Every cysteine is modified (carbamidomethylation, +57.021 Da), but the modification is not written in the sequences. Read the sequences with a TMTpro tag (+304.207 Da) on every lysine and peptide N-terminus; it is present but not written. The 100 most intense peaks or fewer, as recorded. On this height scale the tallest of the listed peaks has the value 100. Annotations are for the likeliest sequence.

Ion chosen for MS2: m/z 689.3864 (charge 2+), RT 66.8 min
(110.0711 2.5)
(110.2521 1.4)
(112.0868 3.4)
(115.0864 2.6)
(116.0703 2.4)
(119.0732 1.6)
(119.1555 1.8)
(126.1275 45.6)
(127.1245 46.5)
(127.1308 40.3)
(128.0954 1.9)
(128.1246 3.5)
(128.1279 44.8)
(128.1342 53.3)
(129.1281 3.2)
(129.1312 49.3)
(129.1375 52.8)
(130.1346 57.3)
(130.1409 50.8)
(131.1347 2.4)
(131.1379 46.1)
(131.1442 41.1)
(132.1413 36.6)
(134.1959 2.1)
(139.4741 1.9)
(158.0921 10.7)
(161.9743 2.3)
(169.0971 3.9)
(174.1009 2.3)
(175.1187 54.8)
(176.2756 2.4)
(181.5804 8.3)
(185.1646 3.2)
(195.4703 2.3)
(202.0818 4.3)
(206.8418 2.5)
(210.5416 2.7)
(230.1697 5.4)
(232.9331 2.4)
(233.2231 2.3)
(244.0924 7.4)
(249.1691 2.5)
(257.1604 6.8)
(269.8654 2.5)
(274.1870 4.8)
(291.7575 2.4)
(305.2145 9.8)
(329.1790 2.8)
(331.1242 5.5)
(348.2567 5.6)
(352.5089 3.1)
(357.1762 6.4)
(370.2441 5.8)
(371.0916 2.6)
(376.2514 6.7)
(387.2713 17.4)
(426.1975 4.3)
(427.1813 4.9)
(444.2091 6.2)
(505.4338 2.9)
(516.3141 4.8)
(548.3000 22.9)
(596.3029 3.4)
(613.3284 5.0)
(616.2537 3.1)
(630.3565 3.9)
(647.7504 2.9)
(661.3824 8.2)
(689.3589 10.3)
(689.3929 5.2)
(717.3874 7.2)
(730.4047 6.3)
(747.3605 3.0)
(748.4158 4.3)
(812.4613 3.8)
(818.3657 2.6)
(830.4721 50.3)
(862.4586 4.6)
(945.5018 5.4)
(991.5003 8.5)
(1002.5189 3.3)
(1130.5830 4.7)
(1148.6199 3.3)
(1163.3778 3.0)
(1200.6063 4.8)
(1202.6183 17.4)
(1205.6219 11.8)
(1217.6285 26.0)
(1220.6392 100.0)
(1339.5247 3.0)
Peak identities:
- 130.13: reporter ion
- 175.12: y1
- 128.13: reporter ion
- 129.14: reporter ion
- 130.14: reporter ion
- 830.47: y7
- 129.13: reporter ion
- 127.12: reporter ion
- 131.14: reporter ion
- 126.13: reporter ion
- 128.13: reporter ion
- 131.14: reporter ion
- 127.13: reporter ion
- 132.14: reporter ion
- 548.30: b3
- 387.27: y3
- 158.09: y1-NH3
- 305.21: tag ion
- 991.50: b7
- 661.38: b4
- 244.09: int. NE
- 717.39: y6
- 257.16: y2-NH3
- 376.25: b1
- 357.18: int. NEL
- 730.40: b5-H2O
- 444.21: int. LSNE
- 370.24: y3-NH3
- 348.26: a1
- 331.12: int. SNE
- 945.50: y8
- 613.33: y5-NH3
- 274.19: y2
- 516.31: y4
- 862.46: b6
- 202.08: int. SN
- 748.42: b5
- 630.36: y5
- 812.46: y7-H2O
- 128.12: reporter ion
- 112.09: R-NH3 immonium
- 1002.52: y9
- 129.13: reporter ion
- 131.13: reporter ion
Top candidate: AGDLSNELVR (prob. 0.99)
PTMs: only the fixed ones | Calculated monoisotopic mass: 1376.7584 Da | Backbone bonds with an ion: 9 of 9 | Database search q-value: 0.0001 | Protein match: Tensin-3 (Tns3, Q5SSZ5) | Protein positions: 1221-1230

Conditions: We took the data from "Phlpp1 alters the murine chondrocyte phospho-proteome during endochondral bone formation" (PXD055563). Material from Mus musculus was analysed. Conditions of this sample: material: chondrocytes; extract: total protein (unenriched); fraction: 07. Protease for the digest: trypsin. The spectra were recorded on Orbitrap Fusion Lumos.